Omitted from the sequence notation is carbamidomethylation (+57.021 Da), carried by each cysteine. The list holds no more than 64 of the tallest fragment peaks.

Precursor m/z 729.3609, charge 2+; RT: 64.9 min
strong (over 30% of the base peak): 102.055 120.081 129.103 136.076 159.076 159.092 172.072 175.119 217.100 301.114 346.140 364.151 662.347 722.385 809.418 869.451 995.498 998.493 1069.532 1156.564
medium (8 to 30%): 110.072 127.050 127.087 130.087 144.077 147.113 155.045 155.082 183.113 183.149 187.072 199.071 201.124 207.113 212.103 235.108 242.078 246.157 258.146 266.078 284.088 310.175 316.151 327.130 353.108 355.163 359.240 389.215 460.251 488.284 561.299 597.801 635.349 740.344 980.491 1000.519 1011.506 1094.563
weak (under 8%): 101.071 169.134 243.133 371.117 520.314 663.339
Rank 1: FSEVWFTTANQK [probable]
PTMs: none | Theoretical neutral mass: 1456.6987 Da | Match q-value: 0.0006 | Organism: Dreissena polymorpha
Fragment annotation: 101.071: immonium Q | 102.055: immonium E | 120.081: immonium F | 129.103: y1-H2O | 130.087: y1-NH3 | 147.113: y1 | 159.092: immonium W | 207.113: a2 | 217.100: b2-H2O | 235.108: b2 | 258.146: y2-NH3 | 316.151: internal-SEV | 346.140: b3-H2O | 364.151: b3 | 389.215: y3 | 460.251: y4 | 561.299: y5 | 662.347: y6 | 809.418: y7 | 995.498: y8 | 1094.563: y9

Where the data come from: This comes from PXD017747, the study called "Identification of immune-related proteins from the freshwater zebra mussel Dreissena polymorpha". The sample originates from Dreissena polymorpha. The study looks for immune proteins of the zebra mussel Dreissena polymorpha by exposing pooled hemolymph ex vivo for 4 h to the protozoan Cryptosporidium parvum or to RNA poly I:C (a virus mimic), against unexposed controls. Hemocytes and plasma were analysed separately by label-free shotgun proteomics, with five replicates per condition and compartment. Peptides were generated by digestion with trypsin. Measurements were performed with Q Exactive HF as the instrument.